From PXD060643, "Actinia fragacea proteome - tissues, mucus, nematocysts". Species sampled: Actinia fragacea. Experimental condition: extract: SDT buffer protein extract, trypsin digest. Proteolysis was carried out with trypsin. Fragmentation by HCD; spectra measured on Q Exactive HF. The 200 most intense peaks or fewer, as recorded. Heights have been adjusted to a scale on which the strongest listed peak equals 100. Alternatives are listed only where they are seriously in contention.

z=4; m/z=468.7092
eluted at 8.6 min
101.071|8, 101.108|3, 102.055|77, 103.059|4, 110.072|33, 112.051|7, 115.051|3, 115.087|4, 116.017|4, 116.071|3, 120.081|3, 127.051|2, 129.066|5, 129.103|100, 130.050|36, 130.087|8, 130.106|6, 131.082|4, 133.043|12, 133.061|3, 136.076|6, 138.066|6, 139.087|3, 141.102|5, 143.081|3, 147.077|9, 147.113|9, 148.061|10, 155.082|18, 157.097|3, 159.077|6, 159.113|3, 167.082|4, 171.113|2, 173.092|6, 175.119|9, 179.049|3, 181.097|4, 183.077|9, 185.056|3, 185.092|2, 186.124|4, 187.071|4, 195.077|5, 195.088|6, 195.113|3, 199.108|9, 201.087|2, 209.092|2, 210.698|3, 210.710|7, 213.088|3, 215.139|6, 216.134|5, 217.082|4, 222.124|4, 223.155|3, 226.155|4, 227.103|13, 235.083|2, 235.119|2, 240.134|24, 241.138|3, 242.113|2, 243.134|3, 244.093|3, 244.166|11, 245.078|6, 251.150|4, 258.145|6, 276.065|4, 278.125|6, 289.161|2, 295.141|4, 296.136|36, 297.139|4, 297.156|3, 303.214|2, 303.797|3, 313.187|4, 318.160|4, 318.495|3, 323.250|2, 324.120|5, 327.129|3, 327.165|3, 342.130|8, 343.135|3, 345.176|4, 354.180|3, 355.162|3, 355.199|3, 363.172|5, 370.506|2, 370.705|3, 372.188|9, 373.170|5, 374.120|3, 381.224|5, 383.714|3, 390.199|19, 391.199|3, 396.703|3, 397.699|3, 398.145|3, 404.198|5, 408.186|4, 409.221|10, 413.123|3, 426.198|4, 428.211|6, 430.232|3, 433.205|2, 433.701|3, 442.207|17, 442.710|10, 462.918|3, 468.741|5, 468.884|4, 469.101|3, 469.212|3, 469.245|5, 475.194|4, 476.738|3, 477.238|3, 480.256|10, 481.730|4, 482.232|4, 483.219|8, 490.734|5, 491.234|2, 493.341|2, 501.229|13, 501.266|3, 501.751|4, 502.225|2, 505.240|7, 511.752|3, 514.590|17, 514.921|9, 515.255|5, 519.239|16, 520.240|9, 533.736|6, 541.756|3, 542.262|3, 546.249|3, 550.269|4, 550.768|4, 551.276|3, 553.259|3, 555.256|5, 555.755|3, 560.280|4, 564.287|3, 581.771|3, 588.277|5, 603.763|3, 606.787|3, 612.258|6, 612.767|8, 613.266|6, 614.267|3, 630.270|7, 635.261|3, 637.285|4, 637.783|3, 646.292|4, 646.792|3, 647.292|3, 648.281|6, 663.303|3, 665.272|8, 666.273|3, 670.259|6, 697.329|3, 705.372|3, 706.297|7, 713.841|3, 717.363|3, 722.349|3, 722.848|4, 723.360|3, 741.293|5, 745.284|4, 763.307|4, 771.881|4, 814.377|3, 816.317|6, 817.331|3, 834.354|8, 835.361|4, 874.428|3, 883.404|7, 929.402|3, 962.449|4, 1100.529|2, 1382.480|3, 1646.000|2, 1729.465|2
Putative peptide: no reliable match
Neutral mass: 1870.808 Da